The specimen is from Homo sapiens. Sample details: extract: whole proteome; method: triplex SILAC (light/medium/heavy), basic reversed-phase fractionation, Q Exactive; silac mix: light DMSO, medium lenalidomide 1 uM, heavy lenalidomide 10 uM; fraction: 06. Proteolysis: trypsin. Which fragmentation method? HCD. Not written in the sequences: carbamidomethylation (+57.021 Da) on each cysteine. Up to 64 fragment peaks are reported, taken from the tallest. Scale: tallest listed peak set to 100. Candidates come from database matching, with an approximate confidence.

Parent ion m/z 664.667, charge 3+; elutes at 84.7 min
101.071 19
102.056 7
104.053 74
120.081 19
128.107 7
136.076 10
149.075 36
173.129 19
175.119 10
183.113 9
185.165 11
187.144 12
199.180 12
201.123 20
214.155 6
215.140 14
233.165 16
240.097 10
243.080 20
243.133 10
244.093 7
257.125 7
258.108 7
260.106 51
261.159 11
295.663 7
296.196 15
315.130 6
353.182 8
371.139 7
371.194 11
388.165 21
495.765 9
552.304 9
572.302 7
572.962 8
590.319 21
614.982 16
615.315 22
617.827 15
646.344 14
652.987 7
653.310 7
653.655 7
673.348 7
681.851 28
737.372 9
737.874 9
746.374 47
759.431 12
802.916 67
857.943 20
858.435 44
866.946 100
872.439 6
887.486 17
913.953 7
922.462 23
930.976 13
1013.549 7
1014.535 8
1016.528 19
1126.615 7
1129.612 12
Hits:
  MQQLEQMLTALDQMRR: high, 99%
Mods: none | Formula: C81H142N26O26S3 | Matched intensity: 66% | Cleavages seen: 10 of 15 | Organism: Homo sapiens
Matched peaks:
imm Q: 101.07
imm E: 102.06
imm M: 104.05
y1: 175.12
LT-CO internal: 187.14
LT internal: 215.14
EQ-H2O internal: 240.10
b2-NH3: 243.08
LE internal: 243.13
DQ internal: 244.09
QQ internal: 257.13
EQ internal: 258.11
b2: 260.11
y4^2: 295.66
QLE-H2O internal: 353.18
b3-NH3: 371.14
QLE internal: 371.19
b3: 388.17
y8^2: 495.77
y9^2: 552.30
y4: 590.32
y10^2: 617.83
y11^2: 681.85
y12-H2O^2: 737.37
y12-H2O^2 M+1: 737.87
y12^2: 746.37
y13^2: 802.92
y14-H2O^2: 857.94
y14-NH3^2: 858.44
y14^2: 866.95
y7-NH3: 872.44
y15-NH3^2: 922.46
y15^2: 930.98